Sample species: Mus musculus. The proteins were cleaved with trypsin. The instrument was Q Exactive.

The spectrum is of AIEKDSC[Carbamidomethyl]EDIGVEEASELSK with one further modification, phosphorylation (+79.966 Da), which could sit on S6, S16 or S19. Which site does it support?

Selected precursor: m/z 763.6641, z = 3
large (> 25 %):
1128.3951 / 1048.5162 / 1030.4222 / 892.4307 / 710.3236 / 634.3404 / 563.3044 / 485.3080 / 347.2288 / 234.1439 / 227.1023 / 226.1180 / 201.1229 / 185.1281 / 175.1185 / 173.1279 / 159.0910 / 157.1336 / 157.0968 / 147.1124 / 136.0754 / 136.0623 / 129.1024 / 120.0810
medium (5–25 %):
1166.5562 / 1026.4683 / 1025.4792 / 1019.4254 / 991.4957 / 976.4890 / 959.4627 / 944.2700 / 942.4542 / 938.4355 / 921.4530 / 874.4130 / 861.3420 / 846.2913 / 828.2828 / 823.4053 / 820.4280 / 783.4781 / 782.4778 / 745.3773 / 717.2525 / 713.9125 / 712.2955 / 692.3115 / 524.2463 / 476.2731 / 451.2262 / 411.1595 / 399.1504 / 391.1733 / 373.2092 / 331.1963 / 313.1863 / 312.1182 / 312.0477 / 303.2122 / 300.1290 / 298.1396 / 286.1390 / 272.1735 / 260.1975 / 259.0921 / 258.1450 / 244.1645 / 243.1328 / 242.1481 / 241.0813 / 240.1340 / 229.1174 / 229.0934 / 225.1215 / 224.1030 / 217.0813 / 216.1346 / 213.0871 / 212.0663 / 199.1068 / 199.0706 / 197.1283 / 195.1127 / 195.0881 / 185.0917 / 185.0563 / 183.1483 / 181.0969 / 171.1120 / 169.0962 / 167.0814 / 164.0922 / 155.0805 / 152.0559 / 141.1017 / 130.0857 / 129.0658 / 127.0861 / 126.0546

It is S6, and not S16, that fits y6 at 634.3404, y8 at 892.4307 and y10 at 1048.5162. Modification at S6 explains y6 at 634.3404, y8 at 892.4307 and y10 at 1048.5162; modification at S19 does not. Localized to S6: AIEKDS[Phospho]C[Carbamidomethyl]EDIGVEEASELSK.

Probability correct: 0.99
Ions assigned: 157.13 [a2], 129.10 [y1-H2O], 892.43 [y8], 1048.52 [y10], 147.11 [y1], 634.34 [y6], 563.30 [y5], 1128.40 [b9], 185.13 [b2], 234.14 [y2], 1030.42 [b9-H3PO4], 347.23 [y3], 130.09 [y1-NH3], 874.41 [y8-H2O], 476.27 [y4], 745.38 [y7-H2O], 991.50 [y9], 286.14 [internal DIG], 216.13 [y2-H2O], 1019.43 [b18-H2O++]